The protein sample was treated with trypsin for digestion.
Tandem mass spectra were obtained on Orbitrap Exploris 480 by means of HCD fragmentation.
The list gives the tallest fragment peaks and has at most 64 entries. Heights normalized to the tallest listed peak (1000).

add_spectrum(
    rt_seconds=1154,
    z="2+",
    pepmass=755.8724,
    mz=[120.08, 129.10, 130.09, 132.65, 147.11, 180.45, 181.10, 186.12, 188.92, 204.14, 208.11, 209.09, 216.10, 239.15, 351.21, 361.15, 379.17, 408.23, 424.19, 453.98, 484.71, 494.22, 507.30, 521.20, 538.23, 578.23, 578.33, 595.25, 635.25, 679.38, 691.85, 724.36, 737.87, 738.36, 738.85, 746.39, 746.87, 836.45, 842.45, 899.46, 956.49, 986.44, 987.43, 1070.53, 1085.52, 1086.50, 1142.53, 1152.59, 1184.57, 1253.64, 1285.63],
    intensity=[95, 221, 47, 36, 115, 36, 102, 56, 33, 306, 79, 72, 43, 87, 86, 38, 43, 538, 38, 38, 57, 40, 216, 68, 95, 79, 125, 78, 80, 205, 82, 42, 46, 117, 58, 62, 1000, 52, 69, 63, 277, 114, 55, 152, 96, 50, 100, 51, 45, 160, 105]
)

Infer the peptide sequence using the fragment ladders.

The 2+ precursor ion, m/z 755.8724, has neutral mass 1509.730 Da.

From a start of water plus a proton (19.018), the y ions read from the C-terminal end:
y1 147.11: +128.09 = K
y2 204.14: +57.03 = G
y3 351.21: +147.07 = F
y4 408.23: +57.02 = G
y5 507.30: +99.07 = V
y6 578.33: +71.03 = A
y7 679.38: +101.05 = T
y8 842.45: +163.07 = Y
y9 899.46: +57.01 = G
y10 956.49: +57.03 = G
y11 1070.53: +114.04 = N
y12 1184.57: +114.04 = N
y13 1285.63: +101.06 = T
The gap from the last y ion to the whole peptide (MH+) is 225.11, which corresponds to perhaps P + Q (order unknown)

Putting the steps together: [gap 225.11]TNNGGYTAVGFGK. This is not a full sequence.

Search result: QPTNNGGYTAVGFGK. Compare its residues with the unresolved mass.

QP accounts for the 225.11 gap (calc. 225.111).
Peptide mass: 1509.721 Da (calculated).

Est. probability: 0.99
Fragment annotation: 120.08: imm(F), 129.10: y1-H2O, 130.09: y1-NH3, 147.11: y1, 186.12: y2-H2O, 204.14: y2, 208.11: b2-H2O, 209.09: b2-NH3, 216.10: TN internal, 351.21: y3, 408.23: y4, 424.19: b4-NH3, 507.30: y5, 538.23: b5-NH3, 578.33: y6, 595.25: b6-NH3, 679.38: y7, 691.85: y14 2+, 746.87: parent-H2O 2+, 842.45: y8, 899.46: y9, 956.49: y10, 986.44: b10-H2O, 987.43: b10-NH3, 1070.53: y11, 1085.52: b11-H2O, 1086.50: b11-NH3, 1142.53: b12-H2O, 1184.57: y12, 1285.63: y13